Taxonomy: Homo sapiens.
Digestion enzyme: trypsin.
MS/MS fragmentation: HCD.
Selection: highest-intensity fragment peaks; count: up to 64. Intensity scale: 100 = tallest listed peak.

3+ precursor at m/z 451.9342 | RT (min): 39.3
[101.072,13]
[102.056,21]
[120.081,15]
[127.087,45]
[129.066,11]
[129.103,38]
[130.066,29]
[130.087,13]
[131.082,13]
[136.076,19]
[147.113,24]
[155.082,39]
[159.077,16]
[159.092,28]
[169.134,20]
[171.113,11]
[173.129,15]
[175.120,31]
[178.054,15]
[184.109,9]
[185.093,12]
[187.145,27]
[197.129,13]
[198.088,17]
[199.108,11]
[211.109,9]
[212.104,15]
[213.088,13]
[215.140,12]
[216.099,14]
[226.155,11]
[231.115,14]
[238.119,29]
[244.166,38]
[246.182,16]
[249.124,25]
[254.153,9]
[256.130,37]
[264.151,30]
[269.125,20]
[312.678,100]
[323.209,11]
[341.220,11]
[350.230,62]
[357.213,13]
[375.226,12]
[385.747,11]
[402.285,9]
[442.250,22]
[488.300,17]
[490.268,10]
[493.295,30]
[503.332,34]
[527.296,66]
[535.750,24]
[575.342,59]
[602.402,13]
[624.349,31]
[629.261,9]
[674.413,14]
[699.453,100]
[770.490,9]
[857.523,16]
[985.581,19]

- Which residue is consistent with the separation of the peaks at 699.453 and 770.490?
  Observed 71.037, residue mass 71.037, matched to alanine (A).

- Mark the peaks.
  127.087 [a2], 155.082 [b2], 175.120 [y1], 198.088 [internal GAS-H2O], 216.099 [internal GAS], 238.119 [b3-H2O], 256.130 [b3], 350.230 [y6^2], 385.747 [y7^2], 402.285 [y3], 493.295 [y10^2], 503.332 [y4], 602.402 [y5], 699.453 [y6], 770.490 [y7], 857.523 [y8], 985.581 [y10]

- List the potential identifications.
  - GPTLGASAPVTVKR [secure]

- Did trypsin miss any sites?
  1 left uncut: after K13.

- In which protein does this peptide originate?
  E3 ubiquitin-protein ligase MSL2 (MSL2, Q9HCI7), residues 363 to 376.

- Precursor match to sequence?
  The mass error is +2.3 ppm, as the calculated m/z is 451.9331.

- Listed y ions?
  y1, y3, y4, y5, y6, y7, y8 and y10.